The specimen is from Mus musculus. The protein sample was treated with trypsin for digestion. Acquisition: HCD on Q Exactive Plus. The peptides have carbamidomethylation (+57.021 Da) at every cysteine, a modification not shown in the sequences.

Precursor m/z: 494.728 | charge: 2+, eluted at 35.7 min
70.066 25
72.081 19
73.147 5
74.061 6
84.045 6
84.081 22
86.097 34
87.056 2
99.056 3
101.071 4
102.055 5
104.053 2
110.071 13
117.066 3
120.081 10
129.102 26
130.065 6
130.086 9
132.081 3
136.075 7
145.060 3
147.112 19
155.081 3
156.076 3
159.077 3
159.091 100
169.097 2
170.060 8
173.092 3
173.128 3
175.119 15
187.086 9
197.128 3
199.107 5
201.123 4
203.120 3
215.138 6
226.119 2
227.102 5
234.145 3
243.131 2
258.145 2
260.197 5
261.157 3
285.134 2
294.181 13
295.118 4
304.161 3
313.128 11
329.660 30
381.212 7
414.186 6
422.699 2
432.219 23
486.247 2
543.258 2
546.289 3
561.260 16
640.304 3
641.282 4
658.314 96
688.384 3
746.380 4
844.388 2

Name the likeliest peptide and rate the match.
GSWPEGAER [99%]

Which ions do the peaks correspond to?
70.066 is imm P; 84.045 is imm E-H2O; 102.055 is imm E; 117.066 is a2; 145.060 is b2; 159.091 is imm W; 175.119 is y1; 199.107 is int(PE-CO); 227.102 is int(PE); 304.161 is y2; 313.128 is b3-H2O; 329.660 is y6^2; 414.186 is y7-NH3^2; 422.699 is y7^2; 432.219 is y4; 561.260 is y5; 640.304 is y6-H2O; 641.282 is y6-NH3; 658.314 is y6; 844.388 is y7